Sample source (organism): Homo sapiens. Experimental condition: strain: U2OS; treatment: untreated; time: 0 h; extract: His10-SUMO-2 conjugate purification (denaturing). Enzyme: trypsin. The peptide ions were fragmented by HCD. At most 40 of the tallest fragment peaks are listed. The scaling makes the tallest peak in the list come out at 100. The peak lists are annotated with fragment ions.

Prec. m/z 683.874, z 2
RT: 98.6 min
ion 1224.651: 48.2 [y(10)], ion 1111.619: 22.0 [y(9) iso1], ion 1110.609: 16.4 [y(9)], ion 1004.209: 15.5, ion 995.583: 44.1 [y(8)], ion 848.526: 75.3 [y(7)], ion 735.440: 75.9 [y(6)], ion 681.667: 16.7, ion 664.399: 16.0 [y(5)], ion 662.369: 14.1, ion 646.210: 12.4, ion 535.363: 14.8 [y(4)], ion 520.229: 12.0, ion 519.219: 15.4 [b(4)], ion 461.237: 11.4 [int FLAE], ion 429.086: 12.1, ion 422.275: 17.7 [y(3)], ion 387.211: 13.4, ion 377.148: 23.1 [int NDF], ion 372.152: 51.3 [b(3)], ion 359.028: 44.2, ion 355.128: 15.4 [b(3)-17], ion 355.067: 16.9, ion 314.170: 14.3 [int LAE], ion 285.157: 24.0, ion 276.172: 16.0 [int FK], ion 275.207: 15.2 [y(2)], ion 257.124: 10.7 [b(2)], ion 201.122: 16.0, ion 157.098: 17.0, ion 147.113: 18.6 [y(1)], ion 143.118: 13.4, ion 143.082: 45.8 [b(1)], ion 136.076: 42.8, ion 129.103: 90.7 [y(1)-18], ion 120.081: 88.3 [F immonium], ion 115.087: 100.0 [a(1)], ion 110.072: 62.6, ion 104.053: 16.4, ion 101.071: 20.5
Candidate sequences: {"(+43.01)-VNDFLAEIFKK": "confident, 99%"}
Calculated mass: 1365.7293 Da; Bond coverage: 10 of 10; Protein match: Cytoskeleton-associated protein 5 (CKAP5, Q14008); Protein's organism: Homo sapiens; Measured neutral mass: 1365.733 Da